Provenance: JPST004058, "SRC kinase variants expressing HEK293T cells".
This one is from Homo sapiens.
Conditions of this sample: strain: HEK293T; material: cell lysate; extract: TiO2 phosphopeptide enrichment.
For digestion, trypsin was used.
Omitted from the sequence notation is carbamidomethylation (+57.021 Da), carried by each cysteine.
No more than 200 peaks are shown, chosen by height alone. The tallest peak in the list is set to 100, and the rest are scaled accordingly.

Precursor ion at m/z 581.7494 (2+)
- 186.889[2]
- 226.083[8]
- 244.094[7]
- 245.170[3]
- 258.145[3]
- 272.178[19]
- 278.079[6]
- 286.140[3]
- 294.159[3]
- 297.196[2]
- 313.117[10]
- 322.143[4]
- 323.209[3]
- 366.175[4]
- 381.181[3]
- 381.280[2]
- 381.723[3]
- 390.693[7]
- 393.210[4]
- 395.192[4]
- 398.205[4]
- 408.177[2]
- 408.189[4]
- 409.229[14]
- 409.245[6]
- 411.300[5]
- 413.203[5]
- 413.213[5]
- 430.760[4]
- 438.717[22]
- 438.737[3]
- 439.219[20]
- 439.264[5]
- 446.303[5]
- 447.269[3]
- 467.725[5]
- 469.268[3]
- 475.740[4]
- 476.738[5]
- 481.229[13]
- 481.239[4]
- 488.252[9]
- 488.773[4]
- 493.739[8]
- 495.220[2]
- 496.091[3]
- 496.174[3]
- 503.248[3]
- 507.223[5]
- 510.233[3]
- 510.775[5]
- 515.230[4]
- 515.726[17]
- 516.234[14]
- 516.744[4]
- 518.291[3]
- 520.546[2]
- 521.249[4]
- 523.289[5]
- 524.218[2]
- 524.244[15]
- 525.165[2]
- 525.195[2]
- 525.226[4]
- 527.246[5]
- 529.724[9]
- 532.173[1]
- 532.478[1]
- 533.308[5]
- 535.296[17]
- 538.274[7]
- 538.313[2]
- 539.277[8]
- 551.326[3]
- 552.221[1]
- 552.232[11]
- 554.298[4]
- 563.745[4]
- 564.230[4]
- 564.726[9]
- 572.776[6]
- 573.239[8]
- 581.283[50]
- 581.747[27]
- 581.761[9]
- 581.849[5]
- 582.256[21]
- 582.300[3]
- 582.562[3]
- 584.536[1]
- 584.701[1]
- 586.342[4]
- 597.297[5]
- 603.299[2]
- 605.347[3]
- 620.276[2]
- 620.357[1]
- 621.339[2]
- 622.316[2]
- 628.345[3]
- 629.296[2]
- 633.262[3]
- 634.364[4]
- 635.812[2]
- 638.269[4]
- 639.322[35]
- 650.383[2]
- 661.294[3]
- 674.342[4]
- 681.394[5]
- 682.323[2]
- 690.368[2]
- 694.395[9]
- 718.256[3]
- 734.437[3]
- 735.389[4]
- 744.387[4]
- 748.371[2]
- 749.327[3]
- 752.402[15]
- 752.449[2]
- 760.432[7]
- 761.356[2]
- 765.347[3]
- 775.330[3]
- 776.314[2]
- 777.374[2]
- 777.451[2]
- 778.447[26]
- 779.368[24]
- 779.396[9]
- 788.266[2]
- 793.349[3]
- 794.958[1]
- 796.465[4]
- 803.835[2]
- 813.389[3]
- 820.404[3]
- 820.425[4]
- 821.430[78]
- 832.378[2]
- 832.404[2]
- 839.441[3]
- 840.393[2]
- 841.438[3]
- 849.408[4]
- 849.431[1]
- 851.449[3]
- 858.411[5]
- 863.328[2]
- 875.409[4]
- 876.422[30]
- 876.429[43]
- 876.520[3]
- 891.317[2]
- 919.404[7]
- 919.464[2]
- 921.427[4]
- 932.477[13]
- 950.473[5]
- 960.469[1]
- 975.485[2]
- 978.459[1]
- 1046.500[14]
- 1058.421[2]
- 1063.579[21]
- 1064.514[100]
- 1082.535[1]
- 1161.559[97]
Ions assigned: y3 = 409.229, y4 = 538.274, y5 = 639.322, y6 = 752.402, y7 = 919.404, b2 = 244.094, b7 = 891.317, y4-NH3 = 521.249, y6-NH3 = 735.389, y7-H3PO4 = 821.430, y8-H3PO4 = 950.473, y8-H3PO4²⁺ = 475.740, y8-H2O²⁺ = 515.726, b2-H2O = 226.083, b3-H3PO4 = 313.117, b5-H3PO4 = 527.246, b7-H3PO4 = 793.349, a7 = 863.328, precursor-NH3²⁺ = 573.239, precursor²⁺ = 581.747, internal LTEH = 481.239
Putative peptide: NES(ph)LTEHPR 99%
Modifications: phosphorylation on S3 | Theoretical neutral mass: 1161.4816 Da | Precursor error: +2.3 ppm | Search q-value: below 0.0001 | Protein: Protein SCAF11 (SCAF11, Q99590) | Species: Homo sapiens | Neutral mass: 1161.484 Da